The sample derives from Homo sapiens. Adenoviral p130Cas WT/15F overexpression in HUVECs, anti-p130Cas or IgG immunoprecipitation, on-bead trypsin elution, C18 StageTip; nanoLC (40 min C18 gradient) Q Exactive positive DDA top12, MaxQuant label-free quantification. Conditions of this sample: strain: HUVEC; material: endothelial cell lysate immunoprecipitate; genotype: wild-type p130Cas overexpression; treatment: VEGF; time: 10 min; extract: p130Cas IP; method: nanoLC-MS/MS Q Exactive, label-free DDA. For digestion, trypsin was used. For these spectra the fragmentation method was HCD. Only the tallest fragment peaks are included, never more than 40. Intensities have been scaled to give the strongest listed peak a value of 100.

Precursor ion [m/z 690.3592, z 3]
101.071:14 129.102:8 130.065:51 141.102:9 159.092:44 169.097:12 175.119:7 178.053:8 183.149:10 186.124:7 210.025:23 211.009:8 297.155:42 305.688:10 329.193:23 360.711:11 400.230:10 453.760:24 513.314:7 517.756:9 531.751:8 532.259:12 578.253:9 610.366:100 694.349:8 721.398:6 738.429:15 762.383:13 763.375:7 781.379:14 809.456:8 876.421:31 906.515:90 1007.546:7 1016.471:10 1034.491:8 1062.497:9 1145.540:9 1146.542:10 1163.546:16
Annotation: y1+ 175.119; y3+ 329.193; y4+ 400.230; y5+ 513.314; y6+ 610.366; y6++ 305.688; y7+ 738.429; y8+ 809.456; y9+ 906.515; y9++ 453.760; b5+ 578.253; b7+ 762.383; b8+ 876.421; b9+ 1062.497; b9++ 531.751; b10+ 1163.546; y7-NH3+ 721.398; b10-H2O+ 1145.540; a2+ 183.149; int. PA-CO 141.102; int. PA 169.097; int. PAQ 297.155; Imm-Q 101.071; Imm-W 159.092; b10-H2O+ M+1 1146.542
Proposed peptide: PIDHDLANWTPAQPLAPGR, probability 99%
Formula: C93H141N27O27
Calculated mass: 2068.0490 Da
Error: +3.3 ppm
Intensity explained: 74%
Bonds covered: 12 of 18
Taxon: Homo sapiens
Observed mass: 2068.056 Da